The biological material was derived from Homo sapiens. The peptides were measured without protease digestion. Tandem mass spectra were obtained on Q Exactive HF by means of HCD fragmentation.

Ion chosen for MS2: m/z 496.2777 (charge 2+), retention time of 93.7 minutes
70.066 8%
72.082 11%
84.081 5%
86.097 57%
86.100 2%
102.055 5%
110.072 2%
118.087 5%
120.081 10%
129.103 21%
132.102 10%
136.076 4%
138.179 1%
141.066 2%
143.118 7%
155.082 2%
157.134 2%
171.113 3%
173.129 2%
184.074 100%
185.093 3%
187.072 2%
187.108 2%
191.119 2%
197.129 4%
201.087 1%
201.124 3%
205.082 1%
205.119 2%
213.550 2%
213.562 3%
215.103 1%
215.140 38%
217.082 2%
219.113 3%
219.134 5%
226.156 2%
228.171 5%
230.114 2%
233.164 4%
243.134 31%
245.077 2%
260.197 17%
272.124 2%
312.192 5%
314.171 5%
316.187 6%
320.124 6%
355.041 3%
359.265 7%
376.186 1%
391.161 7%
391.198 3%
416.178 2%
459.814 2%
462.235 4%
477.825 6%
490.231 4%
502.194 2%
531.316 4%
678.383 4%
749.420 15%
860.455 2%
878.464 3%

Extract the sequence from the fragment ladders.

The precursor m/z of 496.2777 at charge 2+ translates to a neutral mass of 990.541 Da.

Here is the y series, read from the C-terminus and starting from water plus a proton (19.018):
y1 132.102: +113.084 = L/I
y2 260.197: +128.095 = K
y3 359.265: +99.068 = V
y5 531.316: +172.051 = a gap that may be D + G (this step gives no order)
y6 678.383: +147.067 = F
y7 749.420: +71.037 = A
y8 878.464: +129.044 = E
The last y ion falls 113.08 short of MH+, which corresponds to L/I

b series, read from the N-terminus, starting from a proton (1.007):
b2 243.134: +242.127 = a gap that may be E + L/I, or K + N (this step gives no order)
b3 314.171: +71.037 = A
b 860.455: +546.284 = a gap, left open
From the last b ion to the whole peptide (MH+, less water): 113.08 = L/I

Reading, N- to C-terminus: LEAF<172.051>VKL (unresolved stretches are given as masses). L = Leu or Ile.

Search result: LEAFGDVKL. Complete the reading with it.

172.051: GD, 172.048 by calculation
Calculated mass 990.539 Da; observed 990.541 Da.

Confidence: 99%
Fragment matches: {"86.097": "L/I immonium", "215.140": "a2", "243.134": "b2", "260.197": "y2", "749.420": "y7", "72.082": "V immonium", "132.102": "y1", "120.081": "F immonium", "359.265": "y3", "391.161": "internal AFGD", "320.124": "internal FGD", "228.171": "internal VK", "102.055": "E immonium", "314.171": "b3", "84.081": "K-NH3 immonium", "678.383": "y6", "531.316": "y5", "219.113": "internal AF", "878.464": "y8", "272.124": "internal GDV", "191.119": "internal AF-CO", "860.455": "b8", "187.108": "internal DV-CO", "201.087": "internal EA", "215.103": "internal DV"}